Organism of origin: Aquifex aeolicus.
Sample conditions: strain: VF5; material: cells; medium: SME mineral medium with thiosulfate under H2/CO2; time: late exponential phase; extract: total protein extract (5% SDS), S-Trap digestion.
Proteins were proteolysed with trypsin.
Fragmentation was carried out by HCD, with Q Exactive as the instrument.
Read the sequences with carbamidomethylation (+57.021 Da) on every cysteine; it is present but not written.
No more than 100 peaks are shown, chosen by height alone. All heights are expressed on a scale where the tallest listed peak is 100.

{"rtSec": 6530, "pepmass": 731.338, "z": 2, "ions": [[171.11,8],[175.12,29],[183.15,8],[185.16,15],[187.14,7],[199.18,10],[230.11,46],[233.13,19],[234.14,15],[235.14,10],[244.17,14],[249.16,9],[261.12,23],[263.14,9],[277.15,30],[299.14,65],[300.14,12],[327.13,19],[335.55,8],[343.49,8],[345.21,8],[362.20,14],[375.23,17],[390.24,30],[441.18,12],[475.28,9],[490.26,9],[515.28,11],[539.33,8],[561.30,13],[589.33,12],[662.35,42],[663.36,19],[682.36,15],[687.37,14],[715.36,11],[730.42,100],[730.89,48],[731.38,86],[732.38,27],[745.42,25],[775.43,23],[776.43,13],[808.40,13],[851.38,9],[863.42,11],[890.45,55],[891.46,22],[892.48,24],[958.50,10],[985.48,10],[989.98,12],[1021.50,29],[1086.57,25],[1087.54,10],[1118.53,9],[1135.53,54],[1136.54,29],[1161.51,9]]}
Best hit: YYNMDITADSLR (confidence 0.99)
Mods: none; Monoisotopic mass: 1460.6606 Da; Explained intensity: 37%; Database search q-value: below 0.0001; Protein match: Valine--tRNA ligase (valS, O67411); Protein's organism: Aquifex aeolicus
Explained peaks:
y1 +R	175.12
y3 +SL	375.23
y4 +D	490.26
y5 +A	561.30
y6 +T	662.35
y7 +I	775.43
y8 +D	890.45
y9 +M	1021.50
y10 +N	1135.53
b2 +YY	327.13
b3 +N	441.18
a2	299.14
a2 M+1	300.14
y6 M+1	663.36
y7 M+1	776.43
y8 M+1	891.46
y10 M+1	1136.54